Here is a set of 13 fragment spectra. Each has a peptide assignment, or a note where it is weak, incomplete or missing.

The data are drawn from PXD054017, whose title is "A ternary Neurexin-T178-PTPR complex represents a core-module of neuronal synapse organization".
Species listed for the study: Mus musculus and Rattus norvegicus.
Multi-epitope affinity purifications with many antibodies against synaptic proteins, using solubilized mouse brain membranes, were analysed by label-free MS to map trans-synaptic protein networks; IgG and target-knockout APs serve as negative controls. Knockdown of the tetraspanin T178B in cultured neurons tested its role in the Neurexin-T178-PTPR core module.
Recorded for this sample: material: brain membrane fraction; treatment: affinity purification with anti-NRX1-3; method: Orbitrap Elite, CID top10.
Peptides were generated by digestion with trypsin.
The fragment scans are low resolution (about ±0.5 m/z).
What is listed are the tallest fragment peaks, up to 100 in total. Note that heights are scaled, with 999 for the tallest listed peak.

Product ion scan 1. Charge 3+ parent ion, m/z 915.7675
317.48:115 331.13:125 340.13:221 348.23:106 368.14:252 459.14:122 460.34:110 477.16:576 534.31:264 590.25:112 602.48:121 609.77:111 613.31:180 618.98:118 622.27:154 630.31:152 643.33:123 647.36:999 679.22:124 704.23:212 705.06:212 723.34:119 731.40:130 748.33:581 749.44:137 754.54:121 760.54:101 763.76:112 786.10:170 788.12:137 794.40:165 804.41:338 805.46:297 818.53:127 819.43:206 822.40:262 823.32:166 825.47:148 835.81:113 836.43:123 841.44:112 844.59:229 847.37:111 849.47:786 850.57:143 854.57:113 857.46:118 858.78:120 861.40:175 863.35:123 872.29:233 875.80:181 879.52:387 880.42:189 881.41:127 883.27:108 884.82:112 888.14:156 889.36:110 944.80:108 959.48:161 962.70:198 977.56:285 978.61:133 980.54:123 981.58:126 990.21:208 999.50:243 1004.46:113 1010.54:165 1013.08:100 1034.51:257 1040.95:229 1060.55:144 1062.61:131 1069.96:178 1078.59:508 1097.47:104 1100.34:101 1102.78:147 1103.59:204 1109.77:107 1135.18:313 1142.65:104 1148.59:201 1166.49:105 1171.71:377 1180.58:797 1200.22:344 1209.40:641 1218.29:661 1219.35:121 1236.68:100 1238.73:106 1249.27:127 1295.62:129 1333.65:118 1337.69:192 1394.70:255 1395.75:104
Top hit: [Carbamidomethyl]-YFPDVTVTWEVDGTTQTTGIENSK
Confidence: 40%
Could also be: YFPD[Carbamidomethyl]VTVTWEVDGTTQTTGIENSK (5%)
Localization is not certain.
Precursor neutral mass: 2744.281 Da
Fragment matches (top candidate): 348.23 y3, 368.14 b2, 477.16 y4, 618.98 y12^2+, 630.31 y6-NH3, 647.36 y6, 731.40 y7-NH3, 748.33 y7, 749.44 y7 isotope, 849.47 y8, 850.57 y8 isotope, 861.40 b7-H2O, 879.52 b7, 880.42 b7 isotope, 959.48 y9-H2O, 977.56 y9, 978.61 y9 isotope, 980.54 b8, 999.50 b17^2+, 1060.55 y10-H2O, 1078.59 y10, 1135.18 b20^2+, 1148.59 b9-H2O, 1166.49 b9, 1180.58 y22-H2O^2+, 1236.68 y12, 1295.62 b10, 1394.70 b11, 1395.75 b11 isotope

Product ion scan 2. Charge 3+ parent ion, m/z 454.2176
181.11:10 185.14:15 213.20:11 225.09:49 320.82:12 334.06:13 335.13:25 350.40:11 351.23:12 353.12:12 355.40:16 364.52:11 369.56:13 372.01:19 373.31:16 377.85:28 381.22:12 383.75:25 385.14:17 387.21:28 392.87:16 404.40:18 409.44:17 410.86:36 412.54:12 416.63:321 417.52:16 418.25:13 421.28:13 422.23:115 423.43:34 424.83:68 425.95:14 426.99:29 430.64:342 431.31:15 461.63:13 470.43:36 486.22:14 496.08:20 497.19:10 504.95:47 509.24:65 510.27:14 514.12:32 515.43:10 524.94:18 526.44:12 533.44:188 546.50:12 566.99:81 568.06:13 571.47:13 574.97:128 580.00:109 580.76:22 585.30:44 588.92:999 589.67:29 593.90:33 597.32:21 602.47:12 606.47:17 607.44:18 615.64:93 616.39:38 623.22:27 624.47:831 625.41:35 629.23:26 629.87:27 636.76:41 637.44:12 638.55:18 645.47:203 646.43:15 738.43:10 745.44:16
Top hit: LVT[Dehydrated]GDRNNSSC[Carbamidomethyl]R
Confidence: 85%
Could also be: none
PTMs: dehydration on T3 and carbamidomethylation on C11 | Precursor mass error: -0.3 ppm | Backbone bonds with an ion: 7 of 11 | Precursor neutral mass: 1359.631 Da
Fragment matches: 416.63 y11^3+, 422.23 y3, 426.99 b8^2+, 470.43 b9^2+, 509.24 y4, 510.27 y4 isotope, 533.44 y9^2+, 574.97 y10^2+, 593.90 b11^2+, 615.64 y11-H2O^2+ or y11-NH3^2+, 623.22 y5, 624.47 y11^2+ or b6

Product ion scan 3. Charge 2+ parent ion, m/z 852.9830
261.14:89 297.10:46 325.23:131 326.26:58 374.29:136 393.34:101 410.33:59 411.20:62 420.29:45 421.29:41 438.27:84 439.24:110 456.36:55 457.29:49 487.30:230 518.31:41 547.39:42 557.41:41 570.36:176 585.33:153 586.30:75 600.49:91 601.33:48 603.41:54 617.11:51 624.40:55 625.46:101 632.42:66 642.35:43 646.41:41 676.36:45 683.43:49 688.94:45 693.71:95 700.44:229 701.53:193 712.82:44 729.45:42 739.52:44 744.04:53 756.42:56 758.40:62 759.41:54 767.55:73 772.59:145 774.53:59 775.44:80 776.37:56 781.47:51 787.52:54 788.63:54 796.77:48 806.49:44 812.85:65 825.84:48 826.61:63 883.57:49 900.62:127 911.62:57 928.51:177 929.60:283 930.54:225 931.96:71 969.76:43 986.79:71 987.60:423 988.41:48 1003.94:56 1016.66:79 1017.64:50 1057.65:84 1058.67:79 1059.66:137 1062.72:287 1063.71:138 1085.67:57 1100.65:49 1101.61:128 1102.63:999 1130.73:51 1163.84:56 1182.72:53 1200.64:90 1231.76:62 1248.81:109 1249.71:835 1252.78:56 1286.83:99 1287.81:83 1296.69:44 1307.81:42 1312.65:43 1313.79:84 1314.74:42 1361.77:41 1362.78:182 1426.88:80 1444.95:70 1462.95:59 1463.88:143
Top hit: QLTIFN[Deamidated]SQATIIIGGK
Confidence: 95%
Could also be: none
PTMs: deamidation on N6 | Precursor mass error: +3.3 ppm | Backbone bonds with an ion: 12 of 15 | Precursor neutral mass: 1703.951 Da
Fragment matches: 261.14 y3, 325.23 b3-H2O, 374.29 y4, 438.27 b4-H2O, 439.24 b4-NH3, 456.36 b4, 487.30 y5, 585.33 b5-H2O, 600.49 y6, 601.33 y6 isotope, 603.41 b5, 625.46 y12^2+, 683.43 y7-H2O, 700.44 b6-H2O, 701.53 y7, 772.59 y8, 787.52 b7-H2O, 883.57 y9-NH3, 900.62 y9, 987.60 y10, 988.41 y10 isotope, 1085.67 y11-NH3, 1102.63 y11, 1200.64 b11-H2O, 1231.76 y12-H2O, 1249.71 y12, 1313.79 b12-H2O, 1362.78 y13, 1426.88 b13-H2O, 1444.95 b13, 1463.88 y14

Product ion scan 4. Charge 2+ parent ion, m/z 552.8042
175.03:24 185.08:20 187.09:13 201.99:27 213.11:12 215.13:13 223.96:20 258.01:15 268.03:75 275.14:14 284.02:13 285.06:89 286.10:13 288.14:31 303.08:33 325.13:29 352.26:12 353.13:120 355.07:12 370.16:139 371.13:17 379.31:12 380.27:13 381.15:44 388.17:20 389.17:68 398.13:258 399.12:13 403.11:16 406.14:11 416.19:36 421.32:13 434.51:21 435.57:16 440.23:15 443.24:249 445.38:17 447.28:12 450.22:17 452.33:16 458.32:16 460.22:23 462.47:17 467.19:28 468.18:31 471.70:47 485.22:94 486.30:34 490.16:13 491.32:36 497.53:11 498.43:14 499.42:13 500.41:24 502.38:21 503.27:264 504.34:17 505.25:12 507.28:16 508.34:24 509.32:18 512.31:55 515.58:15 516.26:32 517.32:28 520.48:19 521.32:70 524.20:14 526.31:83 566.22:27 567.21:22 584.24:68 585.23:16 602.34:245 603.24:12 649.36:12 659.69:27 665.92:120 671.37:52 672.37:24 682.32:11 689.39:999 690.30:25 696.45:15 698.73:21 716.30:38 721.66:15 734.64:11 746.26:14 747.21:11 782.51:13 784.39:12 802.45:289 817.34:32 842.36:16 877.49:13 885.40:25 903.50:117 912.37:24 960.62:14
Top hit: [Carbamidomethyl]-SGTISVNTLR
Confidence: 70%
Could also be: none
Precursor neutral mass: 1103.594 Da
Fragment matches: 175.03 y1, 201.99 b2, 285.06 b3-H2O, 288.14 y2, 303.08 b3, 388.17 a4, 389.17 y3, 398.13 b4-H2O, 399.12 b4-H2O isotope, 416.19 b4, 443.24 y8-H2O^2+, 485.22 b5-H2O or y4-H2O, 503.27 y4 or b5, 602.34 y5 or b6, 671.37 y6-H2O, 689.39 y6, 690.30 y6 isotope, 716.30 b7, 802.45 y7, 817.34 b8, 885.40 y8-H2O, 903.50 y8, 912.37 b9-H2O

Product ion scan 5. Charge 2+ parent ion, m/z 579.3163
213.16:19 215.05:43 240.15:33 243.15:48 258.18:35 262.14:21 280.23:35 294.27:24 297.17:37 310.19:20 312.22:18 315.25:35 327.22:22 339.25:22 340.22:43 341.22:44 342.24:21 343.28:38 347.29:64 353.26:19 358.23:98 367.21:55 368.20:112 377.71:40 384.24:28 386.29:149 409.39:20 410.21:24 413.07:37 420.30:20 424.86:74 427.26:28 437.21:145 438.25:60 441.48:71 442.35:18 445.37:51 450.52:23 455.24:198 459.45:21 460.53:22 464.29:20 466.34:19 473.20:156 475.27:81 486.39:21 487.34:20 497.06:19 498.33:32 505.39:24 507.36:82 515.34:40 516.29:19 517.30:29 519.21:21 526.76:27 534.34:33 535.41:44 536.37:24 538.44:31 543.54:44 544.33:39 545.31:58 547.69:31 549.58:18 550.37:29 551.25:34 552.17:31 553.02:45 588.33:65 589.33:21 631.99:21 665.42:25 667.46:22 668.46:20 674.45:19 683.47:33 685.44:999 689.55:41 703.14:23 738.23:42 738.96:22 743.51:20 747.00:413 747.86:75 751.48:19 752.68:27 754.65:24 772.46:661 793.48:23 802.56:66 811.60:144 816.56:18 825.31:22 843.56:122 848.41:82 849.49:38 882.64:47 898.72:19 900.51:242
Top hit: SGLGASPLQSAR[Methyl]
Confidence: 85%
Could also be: none
PTMs: methylation on R12 | Precursor mass error: -1.7 ppm | Backbone bonds with an ion: 8 of 11 | Precursor neutral mass: 1156.618 Da
Fragment matches: 240.15 b3-H2O, 258.18 b3, 297.17 b4-H2O, 315.25 b4, 347.29 y3, 358.23 a5, 368.20 b5-H2O, 386.29 b5, 455.24 b6-H2O, 473.20 b6, 475.27 y4, 507.36 y10^2+, 588.33 y5, 589.33 y5 isotope, 665.42 b8-H2O, 667.46 y6-H2O, 683.47 b8, 685.44 y6, 772.46 y7, 793.48 b9-H2O, 811.60 b9, 843.56 y8, 900.51 y9

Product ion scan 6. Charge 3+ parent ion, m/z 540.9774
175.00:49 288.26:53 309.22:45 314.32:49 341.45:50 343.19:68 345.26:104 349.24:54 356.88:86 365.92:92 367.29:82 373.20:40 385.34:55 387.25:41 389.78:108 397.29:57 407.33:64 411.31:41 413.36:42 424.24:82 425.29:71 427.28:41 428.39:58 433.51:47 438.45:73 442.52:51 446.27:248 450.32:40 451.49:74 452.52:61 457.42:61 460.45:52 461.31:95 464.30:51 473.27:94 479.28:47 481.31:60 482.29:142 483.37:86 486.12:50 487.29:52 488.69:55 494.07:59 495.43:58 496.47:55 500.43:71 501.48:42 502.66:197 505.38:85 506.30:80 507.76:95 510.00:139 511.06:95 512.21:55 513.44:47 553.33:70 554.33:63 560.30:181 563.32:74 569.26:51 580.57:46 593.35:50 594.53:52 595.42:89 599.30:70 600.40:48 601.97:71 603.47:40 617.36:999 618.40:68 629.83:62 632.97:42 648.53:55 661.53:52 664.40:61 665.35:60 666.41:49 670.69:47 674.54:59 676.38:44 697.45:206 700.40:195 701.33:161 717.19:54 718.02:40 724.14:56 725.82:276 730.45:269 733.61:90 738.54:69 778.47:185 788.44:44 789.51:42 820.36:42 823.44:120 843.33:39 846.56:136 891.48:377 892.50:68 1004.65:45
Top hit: [Carbamidomethyl]-LGERPPALLGSQGLR
Confidence: 85%
Could also be: none
PTMs: carbamidomethylation on the N-terminus | Precursor mass error: -0.2 ppm | Backbone bonds with an ion: 9 of 14 | Precursor neutral mass: 1619.910 Da
Fragment matches: 288.26 y2, 345.26 y3, 356.88 y7-H2O^2+, 365.92 y7^2+, 389.78 b7^2+, 446.27 b8^2+, 473.27 y4, 502.66 b9^2+, 560.30 y5, 593.35 b5-NH3, 599.30 y6-H2O, 617.36 y6, 618.40 y6 isotope, 697.45 y13^2+, 725.82 y14^2+, 730.45 y7, 778.47 b7, 891.48 b8, 892.50 b8 isotope, 1004.65 b9

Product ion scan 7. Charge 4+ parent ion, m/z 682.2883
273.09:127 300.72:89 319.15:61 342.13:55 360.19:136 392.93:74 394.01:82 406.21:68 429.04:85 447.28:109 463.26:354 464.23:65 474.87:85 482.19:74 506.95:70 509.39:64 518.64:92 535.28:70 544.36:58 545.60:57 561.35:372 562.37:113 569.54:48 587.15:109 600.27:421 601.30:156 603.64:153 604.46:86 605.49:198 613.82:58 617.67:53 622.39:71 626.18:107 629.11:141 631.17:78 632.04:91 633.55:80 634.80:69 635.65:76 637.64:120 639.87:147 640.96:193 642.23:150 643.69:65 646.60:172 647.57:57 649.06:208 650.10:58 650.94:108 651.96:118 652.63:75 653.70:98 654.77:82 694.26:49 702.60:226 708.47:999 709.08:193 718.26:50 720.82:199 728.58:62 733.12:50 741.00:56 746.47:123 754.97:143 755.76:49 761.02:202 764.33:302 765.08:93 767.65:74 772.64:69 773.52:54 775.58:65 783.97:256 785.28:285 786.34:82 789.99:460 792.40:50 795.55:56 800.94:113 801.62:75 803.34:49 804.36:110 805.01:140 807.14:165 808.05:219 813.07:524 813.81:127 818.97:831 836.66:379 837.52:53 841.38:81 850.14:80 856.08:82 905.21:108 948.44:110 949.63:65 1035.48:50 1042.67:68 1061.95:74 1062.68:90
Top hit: SGQSSR[Deamidated]GEQHGSSSGSSSSYGQHGSGSR
Confidence: 80%
Could also be: SGQSSRGEQ[Deamidated]HGSSSGSSSSYGQHGSGSR (10%); SGQ[Deamidated]SSRGEQHGSSSGSSSSYGQHGSGSR (5%)
Localization is not certain.
From protein: Hornerin (HRNR, Q86YZ3) | Precursor neutral mass: 2725.124 Da
Fragment matches (top candidate): 273.09 b3, 300.72 y6^2+, 319.15 y3, 342.13 b4-H2O, 360.19 b4, 406.21 y4, 429.04 b5-H2O, 447.28 b5, 463.26 y5, 464.23 y5 isotope, 600.27 y6, 601.30 y6 isotope, 708.47 y22^3+, 720.82 y15^2+, 764.33 y16^2+, 785.28 y8, 786.34 y8 isotope, 789.99 y24^3+, 808.05 y17^2+, 818.97 y25^3+, 836.66 y18^2+, 905.21 y19^2+, 948.44 y9, 949.63 y9 isotope, 1035.48 y10, 1061.95 y22^2+

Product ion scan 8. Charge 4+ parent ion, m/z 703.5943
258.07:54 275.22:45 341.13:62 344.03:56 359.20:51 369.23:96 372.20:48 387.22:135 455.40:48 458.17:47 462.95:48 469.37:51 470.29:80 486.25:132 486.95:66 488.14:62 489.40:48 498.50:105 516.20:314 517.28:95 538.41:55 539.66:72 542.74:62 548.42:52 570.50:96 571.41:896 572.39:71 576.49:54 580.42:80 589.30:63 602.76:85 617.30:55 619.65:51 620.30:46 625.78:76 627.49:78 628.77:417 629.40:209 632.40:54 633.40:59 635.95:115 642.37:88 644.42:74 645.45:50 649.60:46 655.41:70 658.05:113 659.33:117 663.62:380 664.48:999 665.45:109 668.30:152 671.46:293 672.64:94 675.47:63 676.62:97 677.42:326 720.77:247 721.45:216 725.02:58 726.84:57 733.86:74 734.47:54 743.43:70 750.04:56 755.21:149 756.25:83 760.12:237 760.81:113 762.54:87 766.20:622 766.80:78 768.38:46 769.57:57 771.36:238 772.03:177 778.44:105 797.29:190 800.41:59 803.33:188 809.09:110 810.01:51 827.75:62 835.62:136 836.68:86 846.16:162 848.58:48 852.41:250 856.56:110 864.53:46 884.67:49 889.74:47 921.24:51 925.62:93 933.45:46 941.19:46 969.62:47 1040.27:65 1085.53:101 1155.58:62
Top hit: SGLEEPGKDGDGQTLAN[Deamidated]GLGPVGESNRR
Confidence: 95%
Could also be: none
PTMs: deamidation on N17 | Precursor mass error: +1.8 ppm | Backbone bonds with an ion: 10 of 27 | From protein: Liprin-alpha-3 (Ppfia3, P60469) | Precursor neutral mass: 2810.348 Da
Fragment matches: 258.07 b3, 369.23 b4-H2O, 387.22 b4, 516.20 b5, 517.28 b5 isotope, 571.41 y11^2+, 628.77 y12^2+, 635.95 b13^2+, 664.48 y13^2+, 677.42 b14-H2O^2+, 720.77 y14^2+, 762.54 y15-H2O^2+, 766.20 y23^3+, 771.36 y15^2+, 778.44 b16^2+, 835.62 y16^2+, 852.41 y25^3+, 1085.53 b11

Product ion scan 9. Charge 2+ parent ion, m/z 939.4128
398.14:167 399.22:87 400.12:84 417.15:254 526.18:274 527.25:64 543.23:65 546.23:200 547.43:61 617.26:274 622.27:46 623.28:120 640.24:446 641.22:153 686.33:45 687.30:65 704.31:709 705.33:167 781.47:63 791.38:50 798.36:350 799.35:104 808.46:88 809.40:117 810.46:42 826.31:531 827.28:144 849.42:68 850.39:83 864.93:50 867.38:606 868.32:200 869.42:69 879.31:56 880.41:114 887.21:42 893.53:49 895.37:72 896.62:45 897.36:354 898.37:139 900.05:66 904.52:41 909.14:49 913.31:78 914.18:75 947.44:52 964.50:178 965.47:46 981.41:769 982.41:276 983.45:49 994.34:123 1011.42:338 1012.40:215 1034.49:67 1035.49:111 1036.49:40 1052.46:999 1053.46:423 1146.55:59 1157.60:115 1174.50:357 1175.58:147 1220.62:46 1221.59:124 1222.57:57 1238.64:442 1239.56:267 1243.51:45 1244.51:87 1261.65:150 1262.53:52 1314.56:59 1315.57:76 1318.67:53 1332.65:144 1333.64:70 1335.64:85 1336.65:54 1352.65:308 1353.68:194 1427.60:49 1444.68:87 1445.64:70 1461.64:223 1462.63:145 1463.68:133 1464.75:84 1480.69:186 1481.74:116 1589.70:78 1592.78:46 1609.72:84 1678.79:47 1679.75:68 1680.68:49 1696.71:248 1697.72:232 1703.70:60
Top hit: QAS[Dehydrated]EQNWANYSAEQNR
Confidence: 55%
Could also be: QASE[Dehydrated]QNWANYSAEQNR (25%)
Localization is not certain.
Precursor neutral mass: 1876.811 Da
Fragment matches (top candidate): 398.14 b4, 417.15 y3, 526.18 b5, 527.25 b5 isotope, 546.23 y4, 617.26 y5, 622.27 b6-H2O, 623.28 b6-NH3, 640.24 b6, 641.22 b6 isotope, 686.33 y6-H2O, 687.30 y6-NH3, 704.31 y6, 705.33 y6 isotope, 798.36 a7, 808.46 b7-H2O, 809.40 b7-NH3, 810.46 b7-NH3 isotope, 826.31 b7, 827.28 b7 isotope, 849.42 y7-H2O, 850.39 y7-NH3, 867.38 y7, 868.32 y7 isotope, 879.31 b8-H2O, 880.41 b8-NH3, 897.36 b8, 898.37 b8 isotope, 981.41 y8, 982.41 y8 isotope, 994.34 b9-NH3, 1011.42 b9, 1012.40 b9 isotope, 1034.49 y9-H2O, 1035.49 y9-NH3, 1036.49 y9-NH3 isotope, 1052.46 y9, 1053.46 y9 isotope, 1146.55 a10, 1174.50 b10, 1175.58 b10 isotope, 1220.62 y10-H2O, 1221.59 y10-NH3, 1222.57 y10-NH3 isotope, 1238.64 y10, 1239.56 y10 isotope, 1243.51 b11-H2O, 1244.51 b11-NH3, 1261.65 b11, 1262.53 b11 isotope, 1314.56 b12-H2O, 1315.57 b12-NH3, 1332.65 b12, 1333.64 b12 isotope, 1335.64 y11-NH3, 1336.65 y11-NH3 isotope, 1352.65 y11, 1353.68 y11 isotope, 1461.64 b13, 1480.69 y12, 1481.74 y12 isotope, 1589.70 b14, 1609.72 y13, 1678.79 y14, 1703.70 b15

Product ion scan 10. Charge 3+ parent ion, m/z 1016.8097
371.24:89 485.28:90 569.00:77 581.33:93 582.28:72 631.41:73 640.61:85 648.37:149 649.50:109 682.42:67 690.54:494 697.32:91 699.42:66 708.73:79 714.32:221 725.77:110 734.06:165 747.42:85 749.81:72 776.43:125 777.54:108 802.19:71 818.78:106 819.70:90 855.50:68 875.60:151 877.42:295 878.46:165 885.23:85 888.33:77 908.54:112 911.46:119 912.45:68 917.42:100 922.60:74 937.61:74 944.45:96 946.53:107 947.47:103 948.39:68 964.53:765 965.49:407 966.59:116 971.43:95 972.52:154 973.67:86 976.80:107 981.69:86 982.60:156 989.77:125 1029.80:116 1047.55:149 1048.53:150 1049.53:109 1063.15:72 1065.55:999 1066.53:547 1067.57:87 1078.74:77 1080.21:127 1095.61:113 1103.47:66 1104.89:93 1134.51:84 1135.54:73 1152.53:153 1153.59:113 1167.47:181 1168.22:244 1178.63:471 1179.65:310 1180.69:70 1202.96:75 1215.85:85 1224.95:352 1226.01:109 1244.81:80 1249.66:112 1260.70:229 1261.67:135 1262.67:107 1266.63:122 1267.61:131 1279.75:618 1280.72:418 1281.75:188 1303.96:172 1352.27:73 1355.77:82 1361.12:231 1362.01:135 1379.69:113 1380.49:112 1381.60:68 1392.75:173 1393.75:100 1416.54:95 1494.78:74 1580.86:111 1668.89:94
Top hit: ELDRYLQSGGGMC[Carbamidomethyl]LSNMPDTRTLYGGR via the M+1 peak
Confidence: 65%
Could also be: EELMTSSSFDSLEVLLDSFGPVRDC[Carbamidomethyl]SK (10%)
Different peptides fit this precursor.
Precursor neutral mass: 3047.407 Da (M+1 peak)
Fragment matches (top candidate): 648.37 y6-H2O, 964.53 y17^2+, 1063.15 b19^2+, 1065.55 y20^2+, 1249.66 y11-NH3, 1266.63 y11, 1267.61 y23^2+, 1580.86 y14 or b14

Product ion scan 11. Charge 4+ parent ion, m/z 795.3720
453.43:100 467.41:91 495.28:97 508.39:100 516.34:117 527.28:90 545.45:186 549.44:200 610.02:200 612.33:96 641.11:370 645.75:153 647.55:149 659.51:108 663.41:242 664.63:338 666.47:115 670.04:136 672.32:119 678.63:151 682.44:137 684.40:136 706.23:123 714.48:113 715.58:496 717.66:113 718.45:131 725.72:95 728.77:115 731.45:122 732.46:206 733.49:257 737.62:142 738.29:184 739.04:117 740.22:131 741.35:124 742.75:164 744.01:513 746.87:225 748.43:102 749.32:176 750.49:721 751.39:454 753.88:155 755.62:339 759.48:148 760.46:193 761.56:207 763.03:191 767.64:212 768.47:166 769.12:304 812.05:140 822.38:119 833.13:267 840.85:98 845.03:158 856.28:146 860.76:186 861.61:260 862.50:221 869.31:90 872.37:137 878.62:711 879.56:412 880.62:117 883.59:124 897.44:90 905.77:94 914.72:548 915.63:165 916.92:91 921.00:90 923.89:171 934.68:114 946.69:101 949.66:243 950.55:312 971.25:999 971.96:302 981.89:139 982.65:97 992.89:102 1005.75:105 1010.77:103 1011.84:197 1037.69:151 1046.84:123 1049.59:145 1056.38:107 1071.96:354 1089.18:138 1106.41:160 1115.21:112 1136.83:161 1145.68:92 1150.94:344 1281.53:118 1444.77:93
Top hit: NRDEGSYQVDETRNYISNSAQSNGTLMK via the M+1 peak
Confidence: 80%
Could also be: NRDEGSYQVDETRNYISN[Deamidated]SAQSNGTLMK (10%); NRDEGSYQVDETRN[Deamidated]YISNSAQSNGTLMK (5%)
Either deamidation, or the instrument picked a heavier isotope.
Precursor neutral mass: 3177.459 Da (M+1 peak)
Fragment matches (top candidate): 549.44 y5, 647.55 b11^2+, 659.51 b6, 663.41 y6, 733.49 y7-NH3, 750.49 y7, 751.39 y7 isotope, 822.38 b7, 833.13 b14^2+, 878.62 y8, 879.56 y8 isotope, 914.72 b15^2+, 949.66 y9, 950.55 b8, 971.25 b16^2+, 1049.59 b9, 1071.96 b18^2+, 1150.94 b20^2+

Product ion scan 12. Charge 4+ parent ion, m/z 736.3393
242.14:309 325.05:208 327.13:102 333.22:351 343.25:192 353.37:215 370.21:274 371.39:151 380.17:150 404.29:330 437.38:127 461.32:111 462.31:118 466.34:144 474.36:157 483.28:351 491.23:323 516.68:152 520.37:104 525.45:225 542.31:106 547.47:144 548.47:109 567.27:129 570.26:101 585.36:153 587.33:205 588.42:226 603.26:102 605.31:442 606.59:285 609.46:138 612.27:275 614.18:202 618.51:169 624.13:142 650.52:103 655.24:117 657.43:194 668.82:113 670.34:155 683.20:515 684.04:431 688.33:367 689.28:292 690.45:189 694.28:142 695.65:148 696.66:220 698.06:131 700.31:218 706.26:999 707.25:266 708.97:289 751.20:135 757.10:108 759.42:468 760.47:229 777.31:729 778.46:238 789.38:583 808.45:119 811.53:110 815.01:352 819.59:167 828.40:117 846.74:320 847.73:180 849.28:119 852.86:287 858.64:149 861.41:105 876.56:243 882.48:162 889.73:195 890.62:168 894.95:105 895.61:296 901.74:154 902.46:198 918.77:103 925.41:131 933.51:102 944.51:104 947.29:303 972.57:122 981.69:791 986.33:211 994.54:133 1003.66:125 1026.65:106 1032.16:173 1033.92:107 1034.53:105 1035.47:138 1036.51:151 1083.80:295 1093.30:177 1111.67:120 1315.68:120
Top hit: GALQIEQSEESDQGKYEC[Propionamide]VATNSAGTR
Confidence: 70%
Could also be: none
Precursor neutral mass: 2941.328 Da
Fragment matches: 242.14 b3, 333.22 y3, 370.21 b4, 404.29 y4, 483.28 b5, 491.23 y5, 605.31 y6, 612.27 b6, 688.33 y7-H2O, 706.26 y7, 707.25 y7 isotope, 777.31 y8, 778.46 y8 isotope, 828.40 y15^2+, 876.56 y9, 882.48 b16^2+, 947.29 b17^2+, 1033.92 b18^2+

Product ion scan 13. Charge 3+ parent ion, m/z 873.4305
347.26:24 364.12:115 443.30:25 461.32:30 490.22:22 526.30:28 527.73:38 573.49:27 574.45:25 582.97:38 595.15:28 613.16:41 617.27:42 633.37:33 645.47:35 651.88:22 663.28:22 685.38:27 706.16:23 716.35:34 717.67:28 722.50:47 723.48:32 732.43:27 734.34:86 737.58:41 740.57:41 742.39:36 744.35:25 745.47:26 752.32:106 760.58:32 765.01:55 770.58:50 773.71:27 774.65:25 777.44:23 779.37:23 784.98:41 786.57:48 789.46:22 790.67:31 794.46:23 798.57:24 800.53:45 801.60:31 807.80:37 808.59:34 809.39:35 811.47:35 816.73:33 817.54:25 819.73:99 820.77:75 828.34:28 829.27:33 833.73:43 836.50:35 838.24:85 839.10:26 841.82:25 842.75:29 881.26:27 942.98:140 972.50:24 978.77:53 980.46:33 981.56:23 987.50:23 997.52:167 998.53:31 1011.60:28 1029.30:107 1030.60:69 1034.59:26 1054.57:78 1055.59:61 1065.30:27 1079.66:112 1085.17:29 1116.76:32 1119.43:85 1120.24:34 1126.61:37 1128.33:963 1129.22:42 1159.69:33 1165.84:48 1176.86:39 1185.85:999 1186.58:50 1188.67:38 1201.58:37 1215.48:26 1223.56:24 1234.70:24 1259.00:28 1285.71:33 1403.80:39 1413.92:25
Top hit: unassigned
Precursor neutral mass: 2617.270 Da